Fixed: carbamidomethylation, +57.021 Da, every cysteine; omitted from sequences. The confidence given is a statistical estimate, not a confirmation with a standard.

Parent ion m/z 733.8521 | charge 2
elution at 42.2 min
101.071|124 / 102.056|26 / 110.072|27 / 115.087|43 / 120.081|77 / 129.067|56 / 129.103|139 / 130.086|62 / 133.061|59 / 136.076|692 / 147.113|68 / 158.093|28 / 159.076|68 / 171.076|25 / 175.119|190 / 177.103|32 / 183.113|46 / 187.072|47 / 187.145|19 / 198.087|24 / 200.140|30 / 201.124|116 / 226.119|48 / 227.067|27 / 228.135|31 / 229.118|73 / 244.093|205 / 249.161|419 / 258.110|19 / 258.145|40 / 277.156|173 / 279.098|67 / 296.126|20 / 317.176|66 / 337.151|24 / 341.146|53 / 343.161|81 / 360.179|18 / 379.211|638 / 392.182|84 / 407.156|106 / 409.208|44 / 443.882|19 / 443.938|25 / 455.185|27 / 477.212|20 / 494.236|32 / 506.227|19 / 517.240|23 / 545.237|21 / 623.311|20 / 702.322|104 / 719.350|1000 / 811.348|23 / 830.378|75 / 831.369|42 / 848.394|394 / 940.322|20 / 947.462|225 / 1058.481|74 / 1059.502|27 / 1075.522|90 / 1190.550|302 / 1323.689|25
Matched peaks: 175.119: y1; 379.211: y3; 494.236: y4; 719.350: y6; 360.179: y6 2+; 848.394: y7; 947.462: y8; 1075.522: y9; 1190.550: y10; 277.156: b2; 392.182: b3; 158.093: y1-NH3; 477.212: y4-NH3; 702.322: y6-NH3; 830.378: y7-H2O; 831.369: y7-NH3; 249.161: a2; 200.140: QV-CO internal; 201.124: VE-CO internal; 226.119: PQ internal; 228.135: QV internal; 229.118: VE internal; 244.093: DQ internal; 279.098: YD internal; 341.146: PQD internal; 343.161: DQV internal; 407.156: YDQ internal; 506.227: YDQV internal; 545.237: PQDGF internal; 101.071: imm Q; 102.056: imm E; 120.081: imm F; 136.076: imm Y
Match: IYDQVEPQDGFR
Estimated confidence: very strong
Modified residues: none; Explained intensity: 82%; Bond coverage: 8 of 11; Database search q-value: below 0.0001; Protein: DUF488 family protein (HMPREF9195_02190, A0AA87NPX5); Location: 10-21; Neutral mass: 1465.690 Da

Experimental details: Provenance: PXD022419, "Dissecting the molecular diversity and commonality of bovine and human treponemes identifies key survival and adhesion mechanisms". The protein sample was treated with trypsin for digestion. Data were collected on Q Exactive.